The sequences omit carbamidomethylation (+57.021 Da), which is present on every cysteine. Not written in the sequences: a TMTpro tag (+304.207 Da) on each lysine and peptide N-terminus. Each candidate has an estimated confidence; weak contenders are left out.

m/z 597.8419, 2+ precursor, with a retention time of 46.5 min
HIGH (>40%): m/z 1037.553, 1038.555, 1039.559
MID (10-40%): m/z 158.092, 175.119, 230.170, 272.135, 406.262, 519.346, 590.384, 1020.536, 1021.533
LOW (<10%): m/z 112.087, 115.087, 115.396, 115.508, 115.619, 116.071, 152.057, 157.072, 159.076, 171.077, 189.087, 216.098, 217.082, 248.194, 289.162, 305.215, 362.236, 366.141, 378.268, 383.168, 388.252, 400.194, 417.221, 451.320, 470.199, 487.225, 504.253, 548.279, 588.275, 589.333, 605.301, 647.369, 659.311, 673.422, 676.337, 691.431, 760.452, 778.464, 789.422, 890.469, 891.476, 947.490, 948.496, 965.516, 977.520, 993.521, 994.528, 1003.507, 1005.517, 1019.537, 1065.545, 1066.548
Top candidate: TIATSQNR
Confidence: near certain
Modifications: only the fixed ones | Theoretical neutral mass: 1193.6689 Da | Precursor mass error: +0.3 ppm | Share of listed intensity explained: 30% | Protein match: Prohibitin-2 (PHB2, Q99623) | Protein positions: 263-270 | Taxon: Homo sapiens | Stretches of unproven order: none
What each peak is:
m/z 112.087: imm R-NH3
m/z 158.092: y1-NH3
m/z 175.119: y1
m/z 272.135: y2-NH3
m/z 289.162: y2
m/z 305.215: tag ion
m/z 378.268: a1
m/z 400.194: y3-NH3
m/z 406.262: b1
m/z 417.221: y3
m/z 487.225: y4-NH3
m/z 504.253: y4
m/z 519.346: b2
m/z 588.275: y5-NH3
m/z 589.333: parent-NH3^2
m/z 590.384: b3
m/z 605.301: y5
m/z 659.311: y6-NH3
m/z 673.422: b4-H2O
m/z 676.337: y6
m/z 691.431: b4
m/z 760.452: b5-H2O
m/z 778.464: b5
m/z 789.422: y7

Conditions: Sample: Homo sapiens. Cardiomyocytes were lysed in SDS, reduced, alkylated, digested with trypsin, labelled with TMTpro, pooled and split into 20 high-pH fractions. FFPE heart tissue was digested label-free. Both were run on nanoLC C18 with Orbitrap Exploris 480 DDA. Digested with trypsin. Instrument: Orbitrap Exploris 480 (fragmentation by HCD).